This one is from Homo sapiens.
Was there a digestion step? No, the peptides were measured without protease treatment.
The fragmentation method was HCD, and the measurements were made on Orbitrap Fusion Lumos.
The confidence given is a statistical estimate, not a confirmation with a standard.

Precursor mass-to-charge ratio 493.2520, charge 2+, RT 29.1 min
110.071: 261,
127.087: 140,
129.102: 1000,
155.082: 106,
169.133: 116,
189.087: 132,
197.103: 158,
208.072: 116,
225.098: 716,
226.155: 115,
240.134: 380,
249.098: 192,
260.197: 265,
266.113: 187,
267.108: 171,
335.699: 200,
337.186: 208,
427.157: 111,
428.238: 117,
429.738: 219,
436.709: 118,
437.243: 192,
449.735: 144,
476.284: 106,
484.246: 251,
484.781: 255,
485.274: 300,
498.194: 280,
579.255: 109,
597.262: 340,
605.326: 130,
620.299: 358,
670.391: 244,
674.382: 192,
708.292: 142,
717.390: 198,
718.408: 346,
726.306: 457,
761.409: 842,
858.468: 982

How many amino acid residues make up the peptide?
9 residues in total.

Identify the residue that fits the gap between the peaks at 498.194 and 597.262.
Delta = 99.068; match: valine (V) (residue mass 99.068).

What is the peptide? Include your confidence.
{"SHSDAVEKL": "very high"}

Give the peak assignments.
260.197 = y2 | 761.409 = y7 | 449.735 = y8++ | 225.098 = b2 | 427.157 = b4 | 498.194 = b5 | 597.262 = b6 | 726.306 = b7 | 579.255 = b6-H2O | 708.292 = b7-H2O | 197.103 = a2 | 484.246 = precursor-H2O++ | 110.071 = H immonium

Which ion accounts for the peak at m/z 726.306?
The peak at m/z 726.306 is assigned to b7, which represents the first 7 residues (SHSDAVE), charge 1+.